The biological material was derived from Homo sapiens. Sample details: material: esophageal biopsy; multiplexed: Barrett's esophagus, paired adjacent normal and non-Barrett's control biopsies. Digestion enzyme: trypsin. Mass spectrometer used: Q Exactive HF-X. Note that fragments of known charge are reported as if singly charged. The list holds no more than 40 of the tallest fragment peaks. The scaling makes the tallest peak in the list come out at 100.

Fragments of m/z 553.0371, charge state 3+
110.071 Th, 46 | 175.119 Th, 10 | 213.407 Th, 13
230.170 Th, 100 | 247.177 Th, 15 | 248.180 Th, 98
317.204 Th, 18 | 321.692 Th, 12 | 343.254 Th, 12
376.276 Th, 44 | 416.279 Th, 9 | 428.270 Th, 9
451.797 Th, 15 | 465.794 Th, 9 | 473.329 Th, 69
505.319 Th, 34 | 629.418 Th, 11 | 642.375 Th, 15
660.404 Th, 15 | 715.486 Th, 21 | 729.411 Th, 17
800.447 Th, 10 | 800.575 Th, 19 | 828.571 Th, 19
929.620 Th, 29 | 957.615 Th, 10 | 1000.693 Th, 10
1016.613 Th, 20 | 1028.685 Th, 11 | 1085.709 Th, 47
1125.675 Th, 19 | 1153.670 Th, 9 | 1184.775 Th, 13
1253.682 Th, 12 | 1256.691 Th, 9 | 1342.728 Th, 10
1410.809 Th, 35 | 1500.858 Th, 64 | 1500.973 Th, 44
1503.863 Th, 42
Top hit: (tmt)-K(tmt)QLTVGVPK(tmt), probability 0.99
Molecular formula: C68[13C]12H140N15[15N]3O18; Calculated monoisotopic mass: 1656.0907 Da; Precursor mass error: -0.7 ppm; Share of listed intensity explained: 38%; Backbone bonds with an ion: 7 of 8; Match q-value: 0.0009; Protein match: NAD(P) transhydrogenase, mitochondrial (NNT, Q13423); Residues: 55-63; Neutral mass: 1656.089 Da; Cleavage: one end was not made by the enzyme
Labelled peaks: y1 = 376.28 | y2 = 473.33 | y4 = 629.42 | b2 = 715.49 | b3 = 828.57 | b4 = 929.62 | b5 = 1028.69 | b6 = 1085.71 | b7 = 1184.78 | a3 = 800.58 | a5 = 1000.69 | whole tag = 230.17